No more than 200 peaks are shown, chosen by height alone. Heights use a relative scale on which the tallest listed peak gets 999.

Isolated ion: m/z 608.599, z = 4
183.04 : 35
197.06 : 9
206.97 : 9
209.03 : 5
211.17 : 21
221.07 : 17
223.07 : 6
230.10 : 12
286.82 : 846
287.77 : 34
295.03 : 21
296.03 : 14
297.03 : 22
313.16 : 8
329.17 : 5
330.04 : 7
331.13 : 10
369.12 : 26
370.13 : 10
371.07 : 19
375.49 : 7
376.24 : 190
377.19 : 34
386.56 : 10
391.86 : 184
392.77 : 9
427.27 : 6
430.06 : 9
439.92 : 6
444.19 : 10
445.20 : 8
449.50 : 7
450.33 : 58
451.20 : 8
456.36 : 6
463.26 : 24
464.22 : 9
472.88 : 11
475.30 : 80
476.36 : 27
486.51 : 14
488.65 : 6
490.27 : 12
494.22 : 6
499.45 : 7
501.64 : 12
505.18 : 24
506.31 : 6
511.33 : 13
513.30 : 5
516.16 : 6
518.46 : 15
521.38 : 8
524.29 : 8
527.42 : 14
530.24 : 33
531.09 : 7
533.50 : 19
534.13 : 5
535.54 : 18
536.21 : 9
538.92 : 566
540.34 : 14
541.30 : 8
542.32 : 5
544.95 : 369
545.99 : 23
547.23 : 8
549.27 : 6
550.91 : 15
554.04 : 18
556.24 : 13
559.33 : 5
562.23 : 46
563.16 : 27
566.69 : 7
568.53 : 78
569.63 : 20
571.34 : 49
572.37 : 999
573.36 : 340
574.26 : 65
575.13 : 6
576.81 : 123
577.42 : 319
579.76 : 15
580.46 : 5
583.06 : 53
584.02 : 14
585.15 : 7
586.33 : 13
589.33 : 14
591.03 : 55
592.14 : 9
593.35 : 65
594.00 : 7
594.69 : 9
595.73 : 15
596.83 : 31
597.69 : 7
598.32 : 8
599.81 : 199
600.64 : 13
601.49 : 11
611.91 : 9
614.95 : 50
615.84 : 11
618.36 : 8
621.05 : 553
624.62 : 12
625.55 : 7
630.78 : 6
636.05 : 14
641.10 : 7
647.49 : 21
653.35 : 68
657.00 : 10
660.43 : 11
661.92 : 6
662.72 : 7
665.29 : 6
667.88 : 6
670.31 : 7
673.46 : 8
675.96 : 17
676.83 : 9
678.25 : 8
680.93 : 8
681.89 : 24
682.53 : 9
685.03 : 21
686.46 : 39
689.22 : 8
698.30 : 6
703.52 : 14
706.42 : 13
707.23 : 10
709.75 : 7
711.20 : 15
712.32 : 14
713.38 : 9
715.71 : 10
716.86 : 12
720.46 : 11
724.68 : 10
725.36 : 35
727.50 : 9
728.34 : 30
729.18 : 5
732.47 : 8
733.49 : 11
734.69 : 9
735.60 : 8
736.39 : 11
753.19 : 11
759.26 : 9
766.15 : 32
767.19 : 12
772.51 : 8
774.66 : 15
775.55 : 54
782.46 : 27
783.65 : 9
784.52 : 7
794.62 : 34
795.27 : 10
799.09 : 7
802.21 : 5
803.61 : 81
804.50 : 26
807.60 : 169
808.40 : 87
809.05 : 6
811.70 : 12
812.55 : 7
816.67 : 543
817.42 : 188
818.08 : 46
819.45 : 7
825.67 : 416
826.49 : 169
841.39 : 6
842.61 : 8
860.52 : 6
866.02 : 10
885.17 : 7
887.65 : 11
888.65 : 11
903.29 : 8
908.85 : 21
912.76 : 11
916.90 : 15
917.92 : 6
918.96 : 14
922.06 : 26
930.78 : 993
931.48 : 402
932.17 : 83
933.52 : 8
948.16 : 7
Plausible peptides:
#1 LLHYLGHVM[Oxidation]VNGPTTPIPVK[TMT6plex] - almost certain
Mods: oxidation on M9 and a TMT 6/10/11-plex tag on K20 | Monoisotopic mass: 2430.3660 Da | Intensity explained: 44% | Cleavages seen: 4 of 19 | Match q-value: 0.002 | Protein match: Pyruvate carboxylase, mitochondrial (PC, P11498) | Taxon: Homo sapiens | Order not shown by the fragments: L1-T15, P16-I17
What each peak is: 572.37 y3; 930.78 b17²⁺; 286.82 y3²⁺; 621.05 b17³⁺; 825.67 b15²⁺; 573.36 y3 isotope; 376.24 y1; 391.86 y5²⁺; 475.30 y2; 377.19 y1 isotope; 476.36 y2 isotope; 782.46 y5; 783.65 y5 isotope

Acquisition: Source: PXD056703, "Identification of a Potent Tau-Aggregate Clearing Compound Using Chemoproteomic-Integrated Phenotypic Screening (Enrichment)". Sample source (organism): Homo sapiens. The protease here was trypsin. Acquisition: CID on Orbitrap Fusion Lumos. Fragment m/z values are accurate only to about 0.5.